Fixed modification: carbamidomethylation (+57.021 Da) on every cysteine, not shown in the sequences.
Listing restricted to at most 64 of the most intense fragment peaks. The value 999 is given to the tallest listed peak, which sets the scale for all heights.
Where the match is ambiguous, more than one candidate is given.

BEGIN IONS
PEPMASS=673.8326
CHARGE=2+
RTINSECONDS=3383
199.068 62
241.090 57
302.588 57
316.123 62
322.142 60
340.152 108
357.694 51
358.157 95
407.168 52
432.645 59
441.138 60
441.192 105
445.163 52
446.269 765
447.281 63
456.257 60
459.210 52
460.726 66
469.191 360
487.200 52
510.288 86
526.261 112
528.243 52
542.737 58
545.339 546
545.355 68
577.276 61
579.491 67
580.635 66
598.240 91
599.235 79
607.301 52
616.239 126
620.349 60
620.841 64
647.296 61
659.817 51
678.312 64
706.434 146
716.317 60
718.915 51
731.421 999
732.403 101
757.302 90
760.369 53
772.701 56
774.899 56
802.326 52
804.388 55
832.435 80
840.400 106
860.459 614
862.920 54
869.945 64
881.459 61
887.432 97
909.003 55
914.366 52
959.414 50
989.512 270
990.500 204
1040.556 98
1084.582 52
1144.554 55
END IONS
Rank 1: EDLEEWVTIGR
Reliability: 99%
PTMs: none
Error: -0.6 ppm
Share of listed intensity explained: 55%
Bonds covered: 5 of 10
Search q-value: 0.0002
Species: Homo sapiens
Precursor neutral mass: 1345.651 Da
Order taken from the database: E1-L3, T8-R11
Peaks accounted for:
* 340.152 = b3-H2O
* 357.694 = y6-NH3^2
* 358.157 = b3
* 446.269 = y4
* 459.210 = a4
* 469.191 = b4-H2O
* 487.200 = b4
* 545.339 = y5
* 598.240 = b5-H2O
* 616.239 = b5
* 731.421 = y6
* 802.326 = b6
* 860.459 = y7
* 989.512 = y8
* 1084.582 = y9-H2O

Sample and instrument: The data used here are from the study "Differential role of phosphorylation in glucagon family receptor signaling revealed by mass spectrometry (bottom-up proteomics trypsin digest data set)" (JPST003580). Sample: Homo sapiens. Recorded for this sample: strain: FreeStyle 293-F; material: cells; treatment: vehicle (DMSO); time: 10 min. The protein sample was treated with trypsin for digestion.